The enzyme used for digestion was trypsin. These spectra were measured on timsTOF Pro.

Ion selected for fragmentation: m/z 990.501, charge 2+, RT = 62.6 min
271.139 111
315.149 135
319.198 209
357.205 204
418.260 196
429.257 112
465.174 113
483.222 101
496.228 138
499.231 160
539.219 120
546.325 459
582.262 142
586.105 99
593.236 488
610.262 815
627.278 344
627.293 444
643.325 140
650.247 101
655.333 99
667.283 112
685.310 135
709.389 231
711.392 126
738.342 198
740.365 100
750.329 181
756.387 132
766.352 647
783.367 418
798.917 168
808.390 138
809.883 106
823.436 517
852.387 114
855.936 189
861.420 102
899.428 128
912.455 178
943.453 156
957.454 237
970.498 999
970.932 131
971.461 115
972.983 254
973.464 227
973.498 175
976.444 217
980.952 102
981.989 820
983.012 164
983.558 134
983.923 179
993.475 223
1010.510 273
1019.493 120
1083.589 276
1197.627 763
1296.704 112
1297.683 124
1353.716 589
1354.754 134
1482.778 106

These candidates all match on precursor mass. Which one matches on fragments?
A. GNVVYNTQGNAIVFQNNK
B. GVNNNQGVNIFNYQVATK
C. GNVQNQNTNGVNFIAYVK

Answer: B, GVNNNQGVNIFNYQVATK. A count of matched b and y ions gives 1 for A, 16 for B and 1 for C.

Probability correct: 99%
Peaks accounted for:
| m/z | ion |
|---|---|
| 319.198 | y3 |
| 418.260 | y4 |
| 546.325 | y5 |
| 709.389 | y6 |
| 823.436 | y7 |
| 970.498 | y8 |
| 1083.589 | y9 |
| 1197.627 | y10 |
| 1296.704 | y11 |
| 1353.716 | y12 |
| 912.455 | y16++ |
| 271.139 | b3 |
| 499.231 | b5 |
| 627.278 | b6 |
| 783.367 | b8 |
| 1010.510 | b10 |
| 610.262 | b6-NH3 |
| 667.283 | b7-NH3 |
| 766.352 | b8-NH3 |
| 993.475 | b10-NH3 |
| 981.989 | prec-NH3++ |